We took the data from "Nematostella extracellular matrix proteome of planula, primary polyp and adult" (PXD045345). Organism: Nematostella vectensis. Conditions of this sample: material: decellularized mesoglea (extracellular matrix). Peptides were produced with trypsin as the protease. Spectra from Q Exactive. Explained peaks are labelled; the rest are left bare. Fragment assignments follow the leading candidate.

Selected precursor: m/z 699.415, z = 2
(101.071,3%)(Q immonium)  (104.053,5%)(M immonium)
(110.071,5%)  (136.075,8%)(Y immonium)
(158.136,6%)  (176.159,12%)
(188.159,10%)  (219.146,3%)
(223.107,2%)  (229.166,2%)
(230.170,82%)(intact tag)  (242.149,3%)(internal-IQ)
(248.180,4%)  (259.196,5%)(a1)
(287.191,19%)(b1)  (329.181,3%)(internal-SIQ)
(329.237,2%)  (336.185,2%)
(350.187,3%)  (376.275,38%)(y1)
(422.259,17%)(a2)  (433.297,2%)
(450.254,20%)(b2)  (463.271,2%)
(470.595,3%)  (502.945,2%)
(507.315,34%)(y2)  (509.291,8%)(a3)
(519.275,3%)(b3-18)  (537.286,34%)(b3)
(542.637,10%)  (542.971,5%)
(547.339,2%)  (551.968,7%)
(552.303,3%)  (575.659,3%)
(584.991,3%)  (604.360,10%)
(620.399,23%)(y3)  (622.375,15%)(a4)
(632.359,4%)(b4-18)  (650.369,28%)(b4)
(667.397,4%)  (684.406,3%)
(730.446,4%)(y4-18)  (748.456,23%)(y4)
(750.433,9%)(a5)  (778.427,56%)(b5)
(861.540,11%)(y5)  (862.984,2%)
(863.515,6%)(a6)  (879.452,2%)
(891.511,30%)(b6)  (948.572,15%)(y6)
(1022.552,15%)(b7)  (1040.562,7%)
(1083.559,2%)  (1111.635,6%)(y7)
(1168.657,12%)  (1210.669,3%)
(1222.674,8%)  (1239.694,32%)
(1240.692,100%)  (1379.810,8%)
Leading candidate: [TMT6plex]-GYSIQIMK[TMT6plex], probability 99%
Modifications: a TMT 6/10/11-plex tag on the N-terminus and a TMT 6/10/11-plex tag on K8; Calculated monoisotopic mass: 1396.8154 Da; Protein match: 60S ribosomal protein L18a (NEMVEDRAFT_v1g163400, A7RW50); Residues: 121-128; Neutral mass: 1396.815 Da